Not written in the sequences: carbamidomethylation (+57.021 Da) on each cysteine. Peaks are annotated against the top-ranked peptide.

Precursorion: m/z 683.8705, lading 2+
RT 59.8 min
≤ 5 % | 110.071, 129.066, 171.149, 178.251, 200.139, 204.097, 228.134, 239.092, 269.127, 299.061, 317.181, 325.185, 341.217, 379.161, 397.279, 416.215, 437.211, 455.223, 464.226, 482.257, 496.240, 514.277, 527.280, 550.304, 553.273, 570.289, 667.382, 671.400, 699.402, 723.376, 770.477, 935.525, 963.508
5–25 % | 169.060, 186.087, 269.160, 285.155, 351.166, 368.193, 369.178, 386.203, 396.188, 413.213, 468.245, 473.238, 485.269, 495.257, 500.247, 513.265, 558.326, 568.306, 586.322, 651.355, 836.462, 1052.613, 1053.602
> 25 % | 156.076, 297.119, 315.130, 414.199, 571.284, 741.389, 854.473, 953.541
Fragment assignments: 110.071 imm H; 156.076 y1; 169.060 b2-H2O; 186.087 int(GQ); 200.139 int(QV-CO); 228.134 int(QV); 269.160 y2; 285.155 int(GQV); 297.119 b3-H2O; 315.130 b3; 386.203 a4; 396.188 b4-H2O; 413.213 y4; 414.199 b4; 485.269 a5; 495.257 b5-H2O; 496.240 b5-NH3; 500.247 y5; 513.265 b5; 553.273 y6-H2O; 571.284 y6; 723.376 y8-H2O; 741.389 y8; 836.462 y9-H2O; 854.473 y9; 935.525 y10-H2O; 953.541 y10; 1052.613 y11
Candidate peptides:
  EGQVVIGLASSGIH - 99%
Formula: C59H99N17O20; Precursor mass error: +0.9 ppm; Matched intensity: 79%; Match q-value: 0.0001; From protein: Phosphoribosylformylglycinamidine cyclo-ligase (purM, P67721); Location: 174-187; Peptide ends: one end was not made by the enzyme; Order taken from the database: E1-Q3, G7-L8, S11-G12

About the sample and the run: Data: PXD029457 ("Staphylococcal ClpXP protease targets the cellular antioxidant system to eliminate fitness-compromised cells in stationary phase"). Taxon: Staphylococcus aureus. Cleavage enzyme: trypsin. Run on Orbitrap Fusion Lumos.